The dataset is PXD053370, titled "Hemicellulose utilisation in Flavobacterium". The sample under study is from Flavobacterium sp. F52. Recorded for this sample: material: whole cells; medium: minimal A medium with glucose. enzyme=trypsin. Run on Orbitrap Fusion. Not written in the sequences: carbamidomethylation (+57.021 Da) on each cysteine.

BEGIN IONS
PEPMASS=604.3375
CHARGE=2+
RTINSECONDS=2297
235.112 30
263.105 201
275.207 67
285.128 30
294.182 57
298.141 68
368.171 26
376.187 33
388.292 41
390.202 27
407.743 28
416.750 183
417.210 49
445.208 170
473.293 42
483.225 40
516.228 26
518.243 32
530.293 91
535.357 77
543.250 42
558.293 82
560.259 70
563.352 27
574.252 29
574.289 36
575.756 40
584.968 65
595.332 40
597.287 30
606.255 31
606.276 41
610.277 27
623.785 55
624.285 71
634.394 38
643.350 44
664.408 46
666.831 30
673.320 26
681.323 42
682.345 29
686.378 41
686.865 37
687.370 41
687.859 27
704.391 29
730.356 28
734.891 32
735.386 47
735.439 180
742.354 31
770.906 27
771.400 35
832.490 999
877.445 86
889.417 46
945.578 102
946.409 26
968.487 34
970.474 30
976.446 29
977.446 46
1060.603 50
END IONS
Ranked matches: {"FDLPAEFLKK": 0.99}
Mods: none; Calculated monoisotopic mass: 1206.6649 Da; Mass error: -3.7 ppm; Bonds covered: 8 of 9; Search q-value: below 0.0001; Observed mass: 1206.660 Da; Stretches of unproven order: none
Peaks accounted for: b2 (263.11), y2 (275.21), int. PAE (298.14), b3 (376.19), y3 (388.29), int. EFL (390.20), y7-H2O(2+) (407.74), y7(2+) (416.75), int. PAEF (445.21), y8(2+) (473.29), y4 (535.36), int. PAEFL (558.29), prec-H2O(2+) (595.33), y5 (664.41), b6 (673.32), y6 (735.44), y7 (832.49), y8 (945.58), y9 (1060.60)